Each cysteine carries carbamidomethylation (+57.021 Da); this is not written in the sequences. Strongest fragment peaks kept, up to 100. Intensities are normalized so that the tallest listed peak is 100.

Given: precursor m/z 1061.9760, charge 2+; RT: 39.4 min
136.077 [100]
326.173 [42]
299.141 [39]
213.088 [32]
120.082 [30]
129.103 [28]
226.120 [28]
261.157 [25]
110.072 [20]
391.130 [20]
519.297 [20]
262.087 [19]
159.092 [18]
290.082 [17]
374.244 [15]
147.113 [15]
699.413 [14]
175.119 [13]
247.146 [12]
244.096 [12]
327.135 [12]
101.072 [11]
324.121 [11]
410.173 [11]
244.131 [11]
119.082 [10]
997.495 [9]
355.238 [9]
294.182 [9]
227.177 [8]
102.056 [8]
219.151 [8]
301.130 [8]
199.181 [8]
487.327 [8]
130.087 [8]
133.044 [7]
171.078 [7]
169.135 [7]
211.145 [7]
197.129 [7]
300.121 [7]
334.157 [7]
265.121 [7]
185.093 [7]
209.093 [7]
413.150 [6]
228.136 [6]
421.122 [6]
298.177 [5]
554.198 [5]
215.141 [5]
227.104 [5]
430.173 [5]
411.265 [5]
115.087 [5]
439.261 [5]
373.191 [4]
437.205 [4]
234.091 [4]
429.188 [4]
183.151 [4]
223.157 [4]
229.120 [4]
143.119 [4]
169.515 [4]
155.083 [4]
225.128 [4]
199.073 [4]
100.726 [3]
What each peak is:
imm. E	102.056
imm. F	120.082
y(1)-H2O	129.103
y(1)-NH3	130.087
imm. C(cam)	133.044
imm. Y	136.077
y(1)	147.113
imm. W	159.092
y(2)-NH3	244.131
y(2)	261.157
a(2)	299.141
int. PDL	326.173
b(2)	327.135
y(3)	374.244
int. TCE	391.130
b(3)-H2O	410.173
int. CEM	421.122
int. WNE	430.173
y(4)	487.327
int. YTCE	554.198
y(6)	699.413
Possible sequences:
1. YYTCEMFWNEPDLINK, probability 90%
Intensity explained: 50%
Bonds covered: 6 of 15
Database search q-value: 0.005
Observed mass: 2121.937 Da

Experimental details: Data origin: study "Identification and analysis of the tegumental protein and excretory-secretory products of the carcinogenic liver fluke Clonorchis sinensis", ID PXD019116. Species in the dataset: Rattus norvegicus and Clonorchis sinensis. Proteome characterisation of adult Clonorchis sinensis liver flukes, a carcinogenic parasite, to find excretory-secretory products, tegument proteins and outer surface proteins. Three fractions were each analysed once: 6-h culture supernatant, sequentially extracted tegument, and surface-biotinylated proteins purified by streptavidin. Conditions of this sample: time: adult stage. Digestion was done with trypsin. Acquired on LTQ Orbitrap Elite.